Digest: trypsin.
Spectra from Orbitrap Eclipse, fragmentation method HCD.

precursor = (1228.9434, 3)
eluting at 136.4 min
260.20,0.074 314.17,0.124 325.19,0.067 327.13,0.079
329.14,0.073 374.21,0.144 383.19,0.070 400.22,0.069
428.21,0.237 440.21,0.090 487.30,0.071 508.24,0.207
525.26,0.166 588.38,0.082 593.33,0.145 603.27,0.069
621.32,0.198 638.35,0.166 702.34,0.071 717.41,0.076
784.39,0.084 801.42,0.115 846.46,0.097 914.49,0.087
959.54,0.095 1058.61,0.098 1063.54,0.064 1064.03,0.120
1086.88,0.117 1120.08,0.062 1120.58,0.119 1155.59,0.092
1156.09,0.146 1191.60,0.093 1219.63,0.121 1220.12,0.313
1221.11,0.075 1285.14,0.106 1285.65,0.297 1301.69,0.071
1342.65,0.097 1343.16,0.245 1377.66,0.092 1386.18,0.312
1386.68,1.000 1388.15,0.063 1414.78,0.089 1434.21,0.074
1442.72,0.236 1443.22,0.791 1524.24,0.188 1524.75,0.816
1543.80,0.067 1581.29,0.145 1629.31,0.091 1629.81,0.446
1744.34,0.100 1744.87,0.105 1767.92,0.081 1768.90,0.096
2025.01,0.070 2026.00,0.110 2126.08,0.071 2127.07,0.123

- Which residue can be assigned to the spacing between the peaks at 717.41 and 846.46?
  A difference of 129.05 is observed; it matches glutamate (E), residue mass 129.04.

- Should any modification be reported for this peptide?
  No, none.

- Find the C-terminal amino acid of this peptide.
  Lysine, i.e. K.

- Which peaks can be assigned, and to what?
  260.20	y2+
588.38	y5+
717.41	y6+
846.46	y7+
959.54	y8+
1058.61	y9+
1301.69	y11+
1414.78	y12+
1543.80	y13+
1767.92	y15+
2025.01	y18+
2126.08	y19+
1063.54	y19++
1120.08	y20++
1155.59	y21++
1219.63	y23++
1285.14	y24++
1342.65	y25++
1386.18	y26++
1442.72	y27++
1524.24	y28++
1629.31	y30++
314.17	b3+
428.21	b4+
525.26	b5+
638.35	b6+
801.42	b7+
914.49	b8+
1377.66	y26-NH3++
1434.21	y27-NH3++
508.24	b5-NH3+
621.32	b6-NH3+
784.39	b7-NH3+
400.22	a4+
325.19	int NPI
327.13	int DNP
374.21	int PIY
440.21	int DNPI
1120.58	y20++ isotope
1156.09	y21++ isotope
1220.12	y23++ isotope
1285.65	y24++ isotope
1343.16	y25++ isotope
1386.68	y26++ isotope
1443.22	y27++ isotope
2026.00	y18+ isotope
2127.07	y19+ isotope

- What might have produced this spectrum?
  VVDNPIYLSDMGAALTGAESHELQDVLEETNILK
ID confidence: 0.99

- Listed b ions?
  b3, b4, b5, b6, b7 and b8.

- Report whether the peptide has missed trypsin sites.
  Zero.

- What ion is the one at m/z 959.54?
  m/z 959.54 represents y8+, namely the last 8 residues (LEETNILK), charge 1+.